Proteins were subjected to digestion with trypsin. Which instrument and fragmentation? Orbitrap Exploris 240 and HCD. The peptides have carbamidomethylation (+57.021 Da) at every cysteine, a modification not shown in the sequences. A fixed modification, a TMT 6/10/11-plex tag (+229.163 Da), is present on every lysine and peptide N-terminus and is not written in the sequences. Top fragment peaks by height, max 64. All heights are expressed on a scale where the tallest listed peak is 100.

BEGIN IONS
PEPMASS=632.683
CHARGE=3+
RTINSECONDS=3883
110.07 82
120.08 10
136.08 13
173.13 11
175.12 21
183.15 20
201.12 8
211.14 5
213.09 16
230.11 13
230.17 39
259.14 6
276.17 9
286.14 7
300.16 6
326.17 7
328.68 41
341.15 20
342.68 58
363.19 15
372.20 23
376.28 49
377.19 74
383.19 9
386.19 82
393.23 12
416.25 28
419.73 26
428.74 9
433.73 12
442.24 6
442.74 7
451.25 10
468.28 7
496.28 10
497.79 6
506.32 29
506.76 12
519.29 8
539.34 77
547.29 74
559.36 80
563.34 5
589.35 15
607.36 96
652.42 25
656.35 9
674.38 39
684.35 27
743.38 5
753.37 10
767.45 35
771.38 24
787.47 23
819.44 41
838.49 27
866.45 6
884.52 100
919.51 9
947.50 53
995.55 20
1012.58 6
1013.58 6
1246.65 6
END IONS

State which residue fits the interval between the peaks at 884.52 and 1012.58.
The spacing comes out at 128.06. That corresponds to glutamine (Q), residue mass 128.06.

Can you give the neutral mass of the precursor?
1895.027 Da = 3 × (m/z − 1.00728).

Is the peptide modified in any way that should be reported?
No.

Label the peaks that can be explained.
175.12: y1; 276.17: y2; 559.36: y5; 674.38: y6; 787.47: y7; 884.52: y8; 1012.58: y9; 563.34: y10^2; 416.25: b1; 547.29: b2; 684.35: b3; 342.68: b3^2; 771.38: b4; 386.19: b4^2; 442.74: b5^2; 506.76: b6^2; 259.14: y2-NH3; 995.55: y9-NH3; 497.79: y9-H2O^2; 753.37: b4-H2O; 377.19: b4-H2O^2; 866.45: b5-H2O; 433.73: b5-H2O^2; 519.29: a2; 656.35: a3; 743.38: a4; 173.13: int SL-CO; 183.15: int PL-CO; 201.12: int SL; 211.14: int PL; 286.14: int LDG; 326.17: int PLD; 383.19: int PLDG; 496.28: int PLDGL; 110.07: H immonium; 230.17: intact tag; 1013.58: y9 M+1

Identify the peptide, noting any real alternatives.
{"WMHSLQPLDGLITR": 0.99}
Probable co-eluting peptide: YITPDQLADLYK, charge 3, m/z 633.36; its peaks: 376.28: y1; 506.32: b2; 539.34: y2; 607.36: b3; 652.42: y3; 767.45: y4; 819.44: b5; 838.49: y5; 947.50: b6; 1246.65: b9